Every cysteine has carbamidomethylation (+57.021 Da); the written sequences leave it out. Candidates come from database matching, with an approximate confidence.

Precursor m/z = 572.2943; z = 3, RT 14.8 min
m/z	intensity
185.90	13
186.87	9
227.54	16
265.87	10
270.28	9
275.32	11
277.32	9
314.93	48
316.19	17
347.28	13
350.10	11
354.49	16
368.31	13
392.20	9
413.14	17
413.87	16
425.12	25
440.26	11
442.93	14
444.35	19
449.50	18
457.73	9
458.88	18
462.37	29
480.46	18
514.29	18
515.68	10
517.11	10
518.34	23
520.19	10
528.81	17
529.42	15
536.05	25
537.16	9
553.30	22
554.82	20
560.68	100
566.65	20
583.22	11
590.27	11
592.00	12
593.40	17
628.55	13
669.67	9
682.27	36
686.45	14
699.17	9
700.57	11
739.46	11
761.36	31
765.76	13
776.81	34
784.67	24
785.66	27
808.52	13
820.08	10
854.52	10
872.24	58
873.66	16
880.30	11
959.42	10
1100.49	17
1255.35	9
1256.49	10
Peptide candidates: {"SVNRDDGQSGQGAKPAK": "secure, 99%"}
Elemental formula: C68H115N25O27
Calculated monoisotopic mass: 1713.8394 Da
Precursor mass error: +12.6 ppm
Share of listed intensity explained: 23%
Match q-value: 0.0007
Neutral mass: 1713.861 Da
Residues whose order the peaks leave open: S1-Q8, Q11-G12, A13-K14, P15-A16
Fragment ions:
314.93: y_3
350.10: y_7++
480.46: b_9++
514.29: y_5
553.30: y_6-H2O
682.27: y_7-NH3
699.17: y_7
700.57: b_14++
784.67: b_16++
872.24: b_8
959.42: b_9

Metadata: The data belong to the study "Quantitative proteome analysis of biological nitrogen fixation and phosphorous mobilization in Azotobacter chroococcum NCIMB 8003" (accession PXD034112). Sample details: organism: Azotobacter chroococcum; strain: NCIMB 8003; material: cells. The digesting enzyme was trypsin. Fragmentation was carried out by CID, with Orbitrap Fusion as the instrument. Low-resolution MS/MS; allow 0.5 m/z on fragment masses.